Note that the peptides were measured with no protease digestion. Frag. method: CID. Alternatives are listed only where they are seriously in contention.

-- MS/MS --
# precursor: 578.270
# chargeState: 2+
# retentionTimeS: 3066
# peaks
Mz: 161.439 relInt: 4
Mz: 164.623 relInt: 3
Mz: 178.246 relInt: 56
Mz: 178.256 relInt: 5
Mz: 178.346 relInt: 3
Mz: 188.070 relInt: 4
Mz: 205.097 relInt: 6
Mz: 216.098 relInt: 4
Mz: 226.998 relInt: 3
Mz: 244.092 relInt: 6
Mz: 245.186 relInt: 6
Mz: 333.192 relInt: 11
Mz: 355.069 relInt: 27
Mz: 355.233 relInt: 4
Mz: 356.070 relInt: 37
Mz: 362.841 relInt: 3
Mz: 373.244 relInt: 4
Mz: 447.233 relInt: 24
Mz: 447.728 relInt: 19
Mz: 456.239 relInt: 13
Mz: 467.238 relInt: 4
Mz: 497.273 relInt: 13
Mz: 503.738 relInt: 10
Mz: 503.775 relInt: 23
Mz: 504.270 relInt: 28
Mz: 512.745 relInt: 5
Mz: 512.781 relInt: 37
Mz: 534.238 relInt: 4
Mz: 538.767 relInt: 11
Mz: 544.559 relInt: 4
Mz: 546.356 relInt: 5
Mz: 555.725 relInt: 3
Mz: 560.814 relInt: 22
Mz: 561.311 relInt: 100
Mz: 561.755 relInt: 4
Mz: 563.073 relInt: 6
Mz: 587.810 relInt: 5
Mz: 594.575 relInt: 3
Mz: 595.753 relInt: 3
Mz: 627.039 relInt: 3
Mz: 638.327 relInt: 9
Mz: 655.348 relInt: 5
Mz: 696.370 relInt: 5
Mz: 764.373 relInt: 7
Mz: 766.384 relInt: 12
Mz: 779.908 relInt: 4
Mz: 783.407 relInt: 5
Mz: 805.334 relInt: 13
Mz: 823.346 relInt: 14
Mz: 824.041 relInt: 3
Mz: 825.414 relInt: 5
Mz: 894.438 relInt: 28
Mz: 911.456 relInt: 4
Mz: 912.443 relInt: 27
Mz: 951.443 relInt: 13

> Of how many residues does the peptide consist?
Length: 9 residues.

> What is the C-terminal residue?
Tryptophan, W.

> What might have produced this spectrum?
NESEYTVKW - 99%

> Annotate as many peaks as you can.
205.097 = y1 | 333.192 = y2 | 696.370 = y5 | 825.414 = y6 | 912.443 = y7 | 244.092 = b2 | 823.346 = b7 | 951.443 = b8 | 894.438 = y7-H2O | 805.334 = b7-H2O | 216.098 = a2